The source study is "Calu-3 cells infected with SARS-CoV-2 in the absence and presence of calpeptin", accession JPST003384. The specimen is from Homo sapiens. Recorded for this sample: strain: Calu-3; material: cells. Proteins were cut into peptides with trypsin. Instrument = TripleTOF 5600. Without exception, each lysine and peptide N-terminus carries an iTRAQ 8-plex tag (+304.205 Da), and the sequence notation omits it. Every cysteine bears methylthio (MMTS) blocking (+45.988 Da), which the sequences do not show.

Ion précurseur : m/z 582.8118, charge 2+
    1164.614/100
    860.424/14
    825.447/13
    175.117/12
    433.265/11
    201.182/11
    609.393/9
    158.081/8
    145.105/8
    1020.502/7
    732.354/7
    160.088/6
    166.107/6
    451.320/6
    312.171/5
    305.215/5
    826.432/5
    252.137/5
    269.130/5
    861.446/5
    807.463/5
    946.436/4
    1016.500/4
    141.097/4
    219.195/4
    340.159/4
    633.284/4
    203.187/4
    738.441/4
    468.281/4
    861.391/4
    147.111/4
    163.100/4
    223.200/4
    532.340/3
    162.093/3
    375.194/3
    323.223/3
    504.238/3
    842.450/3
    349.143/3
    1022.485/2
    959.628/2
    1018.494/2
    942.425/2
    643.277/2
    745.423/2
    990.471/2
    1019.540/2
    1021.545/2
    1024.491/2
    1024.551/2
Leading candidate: QVEEAER [90%]
Mods: only the fixed ones
Calculated mass: 1163.6089 Da
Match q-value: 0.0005
Precursor neutral mass: 1163.609 Da
Residues the ladder does not order: none
Explained peaks:
175.117 y1
375.194 y3
504.238 y4
633.284 y5
732.354 y6
433.265 b1
532.340 b2
861.446 b5
1164.614 parent